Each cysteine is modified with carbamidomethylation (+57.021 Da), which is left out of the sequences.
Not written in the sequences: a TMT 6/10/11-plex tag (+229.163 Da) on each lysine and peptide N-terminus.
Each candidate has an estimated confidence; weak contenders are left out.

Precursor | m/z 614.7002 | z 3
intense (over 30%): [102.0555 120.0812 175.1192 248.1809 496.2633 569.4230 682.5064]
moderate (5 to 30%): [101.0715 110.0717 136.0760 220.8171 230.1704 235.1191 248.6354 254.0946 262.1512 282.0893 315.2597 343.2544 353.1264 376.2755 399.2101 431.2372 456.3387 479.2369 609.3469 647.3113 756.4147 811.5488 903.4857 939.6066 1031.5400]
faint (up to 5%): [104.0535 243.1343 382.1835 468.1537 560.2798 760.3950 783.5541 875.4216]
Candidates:
* ILLLEQFFLPHSR | almost certain
Modified residues: only the fixed ones | Molecular formula: C86[13C]4H141N20[15N]O20 | Calculated mass: 1841.0766 Da | Mass error: +1.2 ppm | Share of listed intensity explained: 77% | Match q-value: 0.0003 | Observed mass: 1841.079 Da | Stretches of unproven order: none
Peak assignments: 120.0812 -> F immonium, 569.4230 -> b3, 496.2633 -> y4, 682.5064 -> b4, 102.0555 -> E immonium, 175.1192 -> y1, 456.3387 -> b2, 811.5488 -> b5, 230.1704 -> cleaved tag, 101.0715 -> Q immonium, 756.4147 -> y6, 110.0717 -> H immonium, 939.6066 -> b6, 235.1191 -> internal PH, 343.2544 -> b1, 903.4857 -> y7, 479.2369 -> y4-NH3, 609.3469 -> y5, 262.1512 -> y2, 248.6354 -> y4++, 399.2101 -> y3, 315.2597 -> a1, 1031.5400 -> y8, 382.1835 -> y3-NH3, 243.1343 -> internal LE, 783.5541 -> a5

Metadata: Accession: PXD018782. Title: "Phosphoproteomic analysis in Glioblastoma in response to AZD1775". The origin of the sample is Homo sapiens. Proteins were subjected to digestion with trypsin. Ion dissociation was performed by HCD.